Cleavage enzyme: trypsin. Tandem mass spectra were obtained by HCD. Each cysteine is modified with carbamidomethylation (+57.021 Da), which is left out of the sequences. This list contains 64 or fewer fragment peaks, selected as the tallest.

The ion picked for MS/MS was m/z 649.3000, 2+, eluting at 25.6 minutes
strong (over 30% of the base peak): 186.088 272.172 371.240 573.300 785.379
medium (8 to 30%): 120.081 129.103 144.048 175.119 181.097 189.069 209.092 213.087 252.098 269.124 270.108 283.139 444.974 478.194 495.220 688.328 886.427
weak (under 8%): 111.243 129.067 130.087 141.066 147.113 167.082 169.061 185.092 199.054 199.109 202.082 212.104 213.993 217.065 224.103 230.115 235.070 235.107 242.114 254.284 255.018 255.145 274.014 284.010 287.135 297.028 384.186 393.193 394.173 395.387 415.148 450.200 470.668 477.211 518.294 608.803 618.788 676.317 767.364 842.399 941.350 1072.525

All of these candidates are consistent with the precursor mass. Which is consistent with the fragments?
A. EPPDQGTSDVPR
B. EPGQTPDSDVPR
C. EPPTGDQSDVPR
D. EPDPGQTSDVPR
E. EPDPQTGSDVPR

Option B: EPGQTPDSDVPR.

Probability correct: 0.90
Peak identities: 785.38 [y7], 371.24 [y3], 573.30 [y5], 272.17 [y2], 186.09 [int(GQ)], 283.14 [int(PGQ)], 886.43 [y8], 175.12 [y1], 209.09 [b2-H2O], 213.09 [int(PD)], 688.33 [y6], 269.12 [int(GQT-H2O)], 495.22 [b5-H2O], 415.15 [int(PDSD)], 255.15 [y2-NH3], 767.36 [y7-H2O], 212.10 [int(QT-H2O)], 287.14 [int(GQT)], 394.17 [b4-H2O], 393.19 [y7++], 230.12 [int(QT)], 384.19 [y7-H2O++], 185.09 [int(PD-CO)], 199.11 [a2]